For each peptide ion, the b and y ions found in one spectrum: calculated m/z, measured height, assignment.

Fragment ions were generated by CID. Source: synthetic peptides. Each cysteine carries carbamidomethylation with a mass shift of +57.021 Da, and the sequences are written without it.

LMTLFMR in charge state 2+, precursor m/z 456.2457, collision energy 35
175.119 7 y1
245.132 27 b2
306.159 4 y2
334.183 2 y5++
346.180 8 b3
399.704 3 y6++
453.228 1 y3
566.312 9 y4
606.332 2 b5
667.360 100 y5
737.372 5 b6
798.400 4 y6

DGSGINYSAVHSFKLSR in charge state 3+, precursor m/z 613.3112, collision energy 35
173.056 1 b2
175.119 1 y1
252.169 1 y4++
260.088 3 b3
262.151 1 y2
317.109 2 b4
369.219 1 y6++
375.235 1 y3
430.193 7 b5
437.748 2 y7++
487.283 3 y8++
503.330 1 y4
522.801 7 y9++
544.236 4 b6
551.252 1 b11++
566.317 17 y10++
647.849 21 y11++
650.398 1 y5
668.302 1 b13++
704.870 100 y12++
707.299 3 b7
732.349 1 b14++
737.430 1 y6
761.412 14 y13++
788.891 1 b15++
789.923 40 y14++
794.332 12 b8
832.407 1 b16++
833.439 10 y15++
861.950 1 y16++
865.369 1 b9
874.489 1 y7
964.437 1 b10
1044.595 1 y9
1101.496 1 b11
1131.627 1 y10
1188.528 1 b12

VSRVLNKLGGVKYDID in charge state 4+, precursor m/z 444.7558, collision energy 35
134.045 4 y1
172.108 1 b3++
187.108 1 b2
221.642 1 b4++
247.129 1 y2
266.505 1 b7+++
278.184 1 b5++
304.199 1 b8+++
323.206 1 b9+++
327.161 1 y5++
335.206 1 b6++
342.214 1 b10+++
343.209 1 b3
362.156 1 y3
369.873 1 y10+++
375.236 1 b11+++
376.695 1 y6++
399.253 1 b7++
433.716 2 y8++
455.795 2 b8++
472.289 1 b13+++
478.605 1 y13+++
484.306 1 b9++
490.258 1 y9++
510.631 10 b14+++
512.817 1 b10++
525.219 1 y4
530.638 2 y14+++
548.326 100 b15+++
554.306 2 y10++
555.361 1 b5
559.649 22 y15+++
562.351 16 b11++
611.327 1 y11++
626.398 1 b12++
653.314 1 y5
667.869 1 y12++
669.404 1 b6
707.930 1 b13++
717.404 1 y13++
752.383 1 y6
765.444 3 b14++
797.499 1 b7
809.404 1 y7
866.425 1 y8
1024.626 1 b10

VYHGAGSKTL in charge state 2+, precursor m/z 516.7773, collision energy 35
233.150 15 y2
253.153 1 y5++
263.139 3 b2
317.182 1 y7++
361.245 2 y3
385.711 100 y8++
400.198 40 b3
448.277 2 y4
451.230 65 b9++
457.219 4 b4
467.243 12 y9++
505.298 9 y5
528.257 7 b5
576.335 7 y6
585.278 3 b6
633.357 36 y7
672.310 7 b7
770.416 13 y8
800.405 41 b8
901.453 1 b9
933.479 1 y9

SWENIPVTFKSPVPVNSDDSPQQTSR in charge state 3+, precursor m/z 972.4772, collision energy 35
274.119 1 b2
310.162 1 y5++
358.688 1 y6++
363.199 1 y3
402.204 1 y7++
403.161 1 b3
491.257 1 y4
517.204 3 b4
517.231 3 y9++
617.768 2 y11++
619.316 1 y5
630.288 11 b5
645.330 1 b11++
667.303 2 y12++
693.856 1 b12++
715.829 11 y13++
716.369 11 y6
727.341 2 b6
743.390 2 b13++
765.363 2 y14++
803.401 6 y7
826.409 4 b7
841.451 5 b15++
857.406 4 y16++
898.473 2 b16++
918.428 6 y8
921.453 5 y17++
927.457 8 b8
941.989 10 b17++
994.987 5 y18++
999.502 2 b18++
1033.454 3 y9
1045.511 6 y19++
1074.526 3 b9
1095.045 4 y20++
1100.531 4 b20++
1120.487 5 y10
1143.572 100 y21++
1200.114 5 y22++
1202.620 2 b10
1234.529 6 y11
1257.135 8 y23++
1289.652 2 b11
1321.656 5 y24++
1327.640 2 b24++
1333.598 1 y12
1386.705 1 b12
1414.696 1 y25++
1430.651 4 y13
1485.774 8 b13
1529.719 1 y14
1582.826 1 b14
1626.772 1 y15
1681.895 1 b15
1713.804 1 y16
1795.938 1 b16
1841.899 1 y17
1997.997 1 b18

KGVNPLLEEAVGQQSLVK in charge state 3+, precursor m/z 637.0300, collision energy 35
200.121 1 b4++
246.181 7 y2
285.192 1 b3
305.190 1 b6++
359.265 12 y3
380.222 2 y7++
399.235 5 b4
429.756 4 y8++
446.297 23 y4
490.774 5 b9++
496.288 2 b5
526.293 24 b10++
529.796 5 y10++
574.356 11 y5
575.827 92 b11++
594.317 6 y11++
604.338 29 b12++
609.372 17 b6
650.859 1 y12++
668.367 9 b13++
702.414 21 y6
707.401 1 y13++
722.456 6 b7
732.396 31 b14++
755.927 3 y14++
759.436 77 y7
775.912 18 b15++
832.454 33 b16++
851.499 5 b8
858.504 18 y8
862.483 2 y16++
881.989 100 b17++
890.994 7 y17++
929.541 3 y9
980.541 4 b9
1051.578 16 b10
1058.584 1 y10
1150.647 5 b11
1207.668 3 b12
1335.727 1 b13

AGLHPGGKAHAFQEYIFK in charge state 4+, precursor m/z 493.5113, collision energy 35
147.113 2 y1
190.108 1 b4++
204.136 1 y3++
238.634 1 b5++
242.150 3 b3
267.145 1 b6++
285.668 4 y4++
294.181 10 y2
295.656 1 b7++
309.503 1 b10+++
333.182 4 b11+++
350.189 1 y5++
379.209 17 b4
382.205 38 b12+++
395.222 2 b9++
407.265 18 y3
414.219 5 y6++
418.549 1 y10+++
424.891 18 b13+++
461.247 1 y11+++
463.751 24 b10++
467.906 26 b14+++
476.262 26 b5
480.254 6 y12+++
499.261 7 y13+++
499.270 7 b11++
522.260 10 b15+++
523.271 6 y8++
531.612 78 y14+++
533.283 3 b6
570.329 24 y4
572.804 22 b12++
590.305 3 b7
591.801 11 y9++
608.978 8 b17+++
614.993 96 y16+++
627.319 4 y10++
636.833 18 b13++
691.367 3 y11++
699.371 25 y5
701.355 37 b14++
718.399 2 b8
719.878 2 y12++
748.388 6 y13++
782.886 18 b15++
789.437 4 b9
796.915 100 y14++
827.430 24 y6
839.428 14 b16++
865.444 1 y15++
926.495 1 b10
950.497 1 y17++
974.498 2 y7
997.533 1 b11
1045.535 1 y8
1182.594 1 y9

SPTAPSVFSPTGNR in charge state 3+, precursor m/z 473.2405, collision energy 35
145.085 1 y2++
175.119 4 y1
185.092 16 b2
224.119 1 y4++
272.646 82 y5++
286.140 1 b3
289.162 2 y2
316.162 68 y6++
346.183 16 y3
357.177 7 b4
389.696 25 y7++
439.230 9 y8++
447.231 21 y4
454.230 11 b5
482.746 1 y9++
531.272 21 y10++
541.262 7 b6
544.284 100 y5
617.315 22 y12++
631.316 35 y6
640.330 27 b7
665.841 2 y13++
778.384 4 y7
787.398 24 b8
874.430 30 b9
877.453 1 y8
964.485 1 y9
1061.537 1 y10

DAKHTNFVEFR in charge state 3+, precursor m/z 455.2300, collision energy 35
158.087 1 b3++
175.119 9 y1
187.071 6 b2
226.119 3 y3++
226.616 3 b4++
275.653 10 y4++
277.140 8 b5++
315.166 1 b3
322.187 100 y2
334.162 25 b6++
349.187 8 y5++
406.208 2 y6++
407.696 32 b7++
451.230 31 y3
452.225 2 b4
457.230 1 b8++
521.751 34 b9++
525.262 9 y8++
550.298 75 y4
553.273 7 b5
589.309 38 y9++
595.285 2 b10++
624.828 14 y10++
667.316 6 b6
697.367 51 y5
811.410 7 y6
814.384 4 b7
912.457 1 y7
913.453 1 b8
1049.516 1 y8

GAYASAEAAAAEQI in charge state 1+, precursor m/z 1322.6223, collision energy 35
389.203 1 y3
460.240 1 y4
521.235 1 b6
531.277 2 y5
602.314 3 y6
650.278 2 b7
673.352 4 y7
721.315 11 b8
792.352 38 b9
802.394 2 y8
863.389 64 b10
873.431 2 y9
934.427 76 b11
960.463 2 y10
1031.500 3 y11
1063.469 100 b12
1191.528 66 b13
1194.564 5 y12
1265.601 1 y13